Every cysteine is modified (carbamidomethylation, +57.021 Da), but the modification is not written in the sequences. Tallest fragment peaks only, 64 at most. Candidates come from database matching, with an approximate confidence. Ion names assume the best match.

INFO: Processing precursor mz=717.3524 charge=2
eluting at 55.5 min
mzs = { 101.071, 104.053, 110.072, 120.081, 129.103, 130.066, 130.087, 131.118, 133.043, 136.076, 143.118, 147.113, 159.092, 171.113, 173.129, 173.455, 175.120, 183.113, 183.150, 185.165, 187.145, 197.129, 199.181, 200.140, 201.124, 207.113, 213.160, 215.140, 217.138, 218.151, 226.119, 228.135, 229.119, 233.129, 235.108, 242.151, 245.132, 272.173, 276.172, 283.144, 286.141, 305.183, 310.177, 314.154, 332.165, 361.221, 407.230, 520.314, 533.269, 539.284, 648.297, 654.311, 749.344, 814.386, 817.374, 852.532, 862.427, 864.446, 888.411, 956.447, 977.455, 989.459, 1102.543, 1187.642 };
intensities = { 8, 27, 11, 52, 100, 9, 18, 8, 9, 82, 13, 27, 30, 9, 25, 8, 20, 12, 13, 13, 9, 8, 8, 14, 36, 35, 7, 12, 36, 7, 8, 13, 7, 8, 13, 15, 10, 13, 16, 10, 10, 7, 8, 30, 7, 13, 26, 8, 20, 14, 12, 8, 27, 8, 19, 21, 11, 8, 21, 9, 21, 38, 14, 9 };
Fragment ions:
mz,ion
147.113,y1 +K
218.151,y2 +A
305.183,y3 +S
539.284,y5 +FS
654.311,y6 +D
817.374,y7 +Y
888.411,y8 +A
989.459,y9 +T
1102.543,y10 +L
201.124,b2 +IS
332.165,b3 +M
129.103,y1-18
130.087,y1-17
200.140,y2-18
183.113,b2-18
314.154,b3-18
173.129,a2
104.053,Imm-M
120.081,Imm-F
136.076,Imm-Y
Top candidate: ISMLTAYDFSSAK
Match probability: 99%
Mods: none | Chemical formula: C64H100N14O21S | Monoisotopic mass: 1432.6908 Da | Error: -0.4 ppm | Backbone bonds with an ion: 10 of 12 | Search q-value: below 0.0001

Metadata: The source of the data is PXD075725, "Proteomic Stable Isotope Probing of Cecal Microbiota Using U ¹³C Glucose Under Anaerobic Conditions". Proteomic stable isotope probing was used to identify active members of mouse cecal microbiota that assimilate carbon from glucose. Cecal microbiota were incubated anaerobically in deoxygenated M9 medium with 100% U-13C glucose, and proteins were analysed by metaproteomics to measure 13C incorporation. Recorded for this sample: organism: mouse cecal microbiota; treatment: 100% U-13C glucose labelling; medium: deoxygenated M9 medium with 0.3 g/L sodium thioglycolate; setting: anaerobic incubation. Enzyme used for proteolysis: trypsin. Instrument = Orbitrap Fusion Lumos; fragmentation = HCD.